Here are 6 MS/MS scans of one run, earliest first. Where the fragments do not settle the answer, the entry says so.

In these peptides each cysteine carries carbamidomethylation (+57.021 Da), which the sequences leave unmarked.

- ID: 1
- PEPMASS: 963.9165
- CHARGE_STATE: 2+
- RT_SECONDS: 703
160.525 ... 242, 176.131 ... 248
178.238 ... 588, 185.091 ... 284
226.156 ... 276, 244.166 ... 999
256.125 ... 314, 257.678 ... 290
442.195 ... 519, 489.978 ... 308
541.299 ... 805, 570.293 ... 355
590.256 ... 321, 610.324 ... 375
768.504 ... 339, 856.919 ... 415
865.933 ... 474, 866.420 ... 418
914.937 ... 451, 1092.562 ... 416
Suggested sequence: SPGEAKS[+79.9663]PGEAKS[+79.9663]PAEPK
Estimated confidence: 0.90
Runners-up: none found
Calculated mass: 1925.8173 Da; Precursor mass error: +0.6 ppm; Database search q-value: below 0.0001; Order not shown by the fragments: S1-P2, G3-A5, S7-S13, P14-E16, P17-K18
Annotation:
- 185.091: b2
- 226.156: y2-H2O
- 244.166: y2
- 442.195: b5
- 541.299: y5
- 570.293: b6
- 610.324: y6-H3PO4
- 914.937: precursor-H3PO4++
- 1092.562: y11-H3PO4

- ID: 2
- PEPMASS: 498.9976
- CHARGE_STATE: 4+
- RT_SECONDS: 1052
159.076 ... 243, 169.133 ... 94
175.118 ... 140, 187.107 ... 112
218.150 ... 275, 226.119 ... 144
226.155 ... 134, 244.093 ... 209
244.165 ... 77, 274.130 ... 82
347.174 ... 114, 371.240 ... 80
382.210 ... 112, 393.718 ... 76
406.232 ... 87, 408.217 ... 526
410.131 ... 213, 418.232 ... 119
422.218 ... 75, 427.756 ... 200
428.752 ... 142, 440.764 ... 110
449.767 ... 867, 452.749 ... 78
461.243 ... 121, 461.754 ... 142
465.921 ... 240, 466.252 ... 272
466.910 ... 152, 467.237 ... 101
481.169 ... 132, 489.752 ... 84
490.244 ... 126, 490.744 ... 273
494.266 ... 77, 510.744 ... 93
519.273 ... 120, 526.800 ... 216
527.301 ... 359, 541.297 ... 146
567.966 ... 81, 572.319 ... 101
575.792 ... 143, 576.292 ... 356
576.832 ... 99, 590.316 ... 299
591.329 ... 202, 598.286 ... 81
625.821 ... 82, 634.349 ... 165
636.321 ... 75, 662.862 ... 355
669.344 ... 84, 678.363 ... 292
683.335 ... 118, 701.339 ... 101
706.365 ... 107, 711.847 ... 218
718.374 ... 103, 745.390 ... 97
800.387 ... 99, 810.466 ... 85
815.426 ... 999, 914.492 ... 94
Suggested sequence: SASS[+79.9663]PKPDTKVPQATAEAK
Estimated confidence: 0.80
Runners-up: SAS[+79.9663]SPKPDTKVPQATAEAK [0.15]
Annotation for the leading candidate:
- 159.076: b2
- 218.150: y2
- 408.217: y8++
- 418.232: y4
- 519.273: y5
- 541.297: PDTKV internal
- 572.319: y11++
- 590.316: y6
- 598.286: PQATAE internal
- 678.363: y13++
- 701.339: y7-NH3
- 718.374: y7
- 815.426: y8
- 914.492: y9

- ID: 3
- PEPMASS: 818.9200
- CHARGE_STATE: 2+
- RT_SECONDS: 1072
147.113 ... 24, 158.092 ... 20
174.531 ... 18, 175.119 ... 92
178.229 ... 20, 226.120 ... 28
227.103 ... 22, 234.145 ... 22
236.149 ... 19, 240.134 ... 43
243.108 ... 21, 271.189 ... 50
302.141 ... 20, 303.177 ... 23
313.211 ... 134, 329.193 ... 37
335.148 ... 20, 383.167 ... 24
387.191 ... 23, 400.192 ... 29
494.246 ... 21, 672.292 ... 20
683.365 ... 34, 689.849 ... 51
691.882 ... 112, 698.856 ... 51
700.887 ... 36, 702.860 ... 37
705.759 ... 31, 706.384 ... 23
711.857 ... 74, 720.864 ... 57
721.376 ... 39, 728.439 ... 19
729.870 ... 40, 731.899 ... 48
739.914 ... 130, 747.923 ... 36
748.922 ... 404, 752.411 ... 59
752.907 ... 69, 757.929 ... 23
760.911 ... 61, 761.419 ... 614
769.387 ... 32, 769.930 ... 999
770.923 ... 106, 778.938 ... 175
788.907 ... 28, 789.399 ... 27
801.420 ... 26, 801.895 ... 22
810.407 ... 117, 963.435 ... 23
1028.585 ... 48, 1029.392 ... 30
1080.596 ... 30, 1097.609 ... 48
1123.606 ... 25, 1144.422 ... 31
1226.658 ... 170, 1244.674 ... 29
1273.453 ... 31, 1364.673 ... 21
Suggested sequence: RRES[+79.9663]QTALVVNQR
Estimated confidence: 0.95
Runners-up: RRESQT[+79.9663]ALVVNQR [0.05]
Calculated mass: 1635.8206 Da; Precursor mass error: +2.9 ppm; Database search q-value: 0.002; Order not shown by the fragments: E3-S4, Q5-A7, L8-N11
Annotation for the leading candidate:
- 158.092: y1-NH3
- 175.119: y1
- 303.177: y2
- 313.211: b2
- 400.192: y3-NH3
- 691.882: y12-H3PO4++
- 728.439: y6
- 769.930: precursor-H3PO4++
- 810.407: precursor-NH3++
- 1028.585: y9
- 1097.609: y10-H3PO4
- 1226.658: y11-H3PO4

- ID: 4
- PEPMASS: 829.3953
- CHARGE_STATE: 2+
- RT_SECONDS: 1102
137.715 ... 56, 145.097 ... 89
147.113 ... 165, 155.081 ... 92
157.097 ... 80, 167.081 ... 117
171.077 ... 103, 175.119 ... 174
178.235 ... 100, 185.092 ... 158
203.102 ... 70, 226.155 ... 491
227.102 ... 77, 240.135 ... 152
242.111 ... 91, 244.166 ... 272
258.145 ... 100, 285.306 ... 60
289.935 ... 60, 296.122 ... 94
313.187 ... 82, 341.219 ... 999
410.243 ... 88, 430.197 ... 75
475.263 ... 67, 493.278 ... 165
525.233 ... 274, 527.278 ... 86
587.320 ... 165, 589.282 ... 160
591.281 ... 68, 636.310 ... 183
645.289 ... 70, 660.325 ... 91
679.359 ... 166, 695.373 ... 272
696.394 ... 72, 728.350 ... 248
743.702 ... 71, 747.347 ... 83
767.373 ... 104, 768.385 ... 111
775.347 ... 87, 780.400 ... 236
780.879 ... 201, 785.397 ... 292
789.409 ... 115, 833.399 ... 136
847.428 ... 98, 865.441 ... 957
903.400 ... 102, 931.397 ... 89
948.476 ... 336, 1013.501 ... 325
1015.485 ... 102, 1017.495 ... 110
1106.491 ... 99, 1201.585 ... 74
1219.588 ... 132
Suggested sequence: TTPSPKT[+79.9663]PPGSGEPPK
Estimated confidence: 0.99
Runners-up: none found
Calculated mass: 1656.7760 Da; Precursor mass error: +0.0 ppm; Order not shown by the fragments: P3-S4, P5-T7, P9-S11, G12-E13
Annotation:
- 147.113: y1
- 155.081: PG internal
- 185.092: b2-H2O
- 203.102: b2
- 226.155: y2-H2O
- 227.102: EP internal
- 242.111: PGS internal
- 244.166: y2
- 313.187: SPK internal
- 341.219: y3
- 410.243: PSPK internal
- 525.233: PPGSGE internal
- 527.278: y5
- 587.320: y12-H3PO4++
- 636.310: y12++
- 679.359: y14-H3PO4++
- 695.373: b7-H3PO4
- 728.350: y14++
- 747.347: b15-H2O++
- 768.385: y8
- 775.347: b7-H2O
- 780.400: precursor-H3PO4++
- 847.428: y9-H2O
- 865.441: y9
- 948.476: y10-H3PO4
- 1219.588: b13-H3PO4

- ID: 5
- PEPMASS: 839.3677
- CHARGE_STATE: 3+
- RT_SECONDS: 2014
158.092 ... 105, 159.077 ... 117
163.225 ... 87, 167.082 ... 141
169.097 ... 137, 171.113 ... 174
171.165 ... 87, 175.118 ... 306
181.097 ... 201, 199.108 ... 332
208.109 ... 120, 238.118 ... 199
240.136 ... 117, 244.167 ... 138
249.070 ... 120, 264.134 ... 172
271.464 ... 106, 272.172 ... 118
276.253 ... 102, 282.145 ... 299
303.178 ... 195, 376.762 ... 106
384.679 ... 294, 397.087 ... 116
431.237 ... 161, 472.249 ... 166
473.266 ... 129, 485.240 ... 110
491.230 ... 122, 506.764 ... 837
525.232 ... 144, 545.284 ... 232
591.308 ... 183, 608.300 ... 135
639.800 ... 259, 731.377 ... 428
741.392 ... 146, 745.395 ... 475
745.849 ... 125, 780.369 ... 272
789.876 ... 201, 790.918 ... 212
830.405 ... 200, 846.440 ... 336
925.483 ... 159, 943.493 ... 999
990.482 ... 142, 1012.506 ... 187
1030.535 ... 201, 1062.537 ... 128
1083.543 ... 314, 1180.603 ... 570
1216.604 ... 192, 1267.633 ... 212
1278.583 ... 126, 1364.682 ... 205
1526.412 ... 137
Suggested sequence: AAPTTSSSSS[+79.9663]PPSPAS[+79.9663]PTSLNQGAR
Estimated confidence: 0.30
Runners-up: AAPTTS[+79.9663]SSSSPPSPAS[+79.9663]PTSLNQGAR [0.15]; AAPTTSS[+79.9663]SSSPPSPAS[+79.9663]PTSLNQGAR [0.15]; AAPTTSSS[+79.9663]SSPPSPAS[+79.9663]PTSLNQGAR [0.15]
Annotation for the leading candidate:
- 158.092: y1-NH3
- 169.097: AP internal
- 171.113: PT-CO internal
- 175.118: y1
- 181.097: PT-H2O internal
- 199.108: PT internal
- 240.136: b3
- 264.134: PPS-H2O internal
- 282.145: PPS internal
- 303.178: y3
- 431.237: y4
- 472.249: y9++
- 506.764: y10-H3PO4++
- 545.284: y5
- 639.800: y12++
- 731.377: y15-H3PO4++
- 745.395: y7
- 780.369: y15++
- 846.440: y8
- 925.483: y9-H2O
- 943.493: y9
- 1012.506: y10-H3PO4
- 1083.543: y11-H3PO4
- 1180.603: y12-H3PO4
- 1267.633: y13-H3PO4
- 1278.583: y12
- 1364.682: y14-H3PO4

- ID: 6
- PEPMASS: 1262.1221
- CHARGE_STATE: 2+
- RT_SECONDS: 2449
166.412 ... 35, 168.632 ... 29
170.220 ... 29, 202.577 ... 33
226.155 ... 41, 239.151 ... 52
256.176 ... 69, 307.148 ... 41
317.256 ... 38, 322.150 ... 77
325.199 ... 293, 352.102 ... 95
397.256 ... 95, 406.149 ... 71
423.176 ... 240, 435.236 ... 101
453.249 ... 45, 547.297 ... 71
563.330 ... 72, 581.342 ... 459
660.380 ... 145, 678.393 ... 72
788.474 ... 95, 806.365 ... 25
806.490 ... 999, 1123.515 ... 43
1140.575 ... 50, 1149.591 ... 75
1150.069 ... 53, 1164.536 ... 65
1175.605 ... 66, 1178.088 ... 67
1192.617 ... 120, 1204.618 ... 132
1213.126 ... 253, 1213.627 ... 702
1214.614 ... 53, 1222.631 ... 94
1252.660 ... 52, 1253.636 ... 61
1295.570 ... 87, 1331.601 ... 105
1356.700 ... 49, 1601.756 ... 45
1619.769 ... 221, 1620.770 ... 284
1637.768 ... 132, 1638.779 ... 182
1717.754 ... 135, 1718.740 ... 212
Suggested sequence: VRS[+79.9663]PPSYSTLYPSSDPKPSHLK
Estimated confidence: 0.90
Runners-up: none found
Calculated mass: 2522.2207 Da; Precursor mass error: +3.6 ppm; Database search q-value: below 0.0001; Order not shown by the fragments: V1-R2, P4-Y11, P12-D15, P16-K17, P18-S19, H20-K22
Annotation:
- 226.155: PK internal
- 239.151: b2-NH3
- 256.176: b2
- 322.150: PSH internal
- 325.199: b3-H3PO4
- 397.256: y3
- 406.149: b3-NH3
- 423.176: b3
- 435.236: PSHL internal
- 547.297: PKPSH internal
- 563.330: y5-H2O
- 581.342: y5
- 660.380: PKPSHL internal
- 788.474: y7-H2O
- 806.490: y7
- 1123.515: b20-H2O++
- 1175.605: y11-NH3
- 1213.126: precursor-H3PO4++
- 1213.627: precursor-H3PO4++ 13C
- 1331.601: b11
- 1619.769: b15-H3PO4
- 1620.770: b15-H3PO4 13C
- 1717.754: b15

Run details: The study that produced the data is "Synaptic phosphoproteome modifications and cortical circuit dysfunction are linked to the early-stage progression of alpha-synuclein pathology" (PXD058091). Sample origin: Mus musculus. For digestion, trypsin was used. Mass spectrometer Orbitrap Fusion Lumos, fragmentation HCD.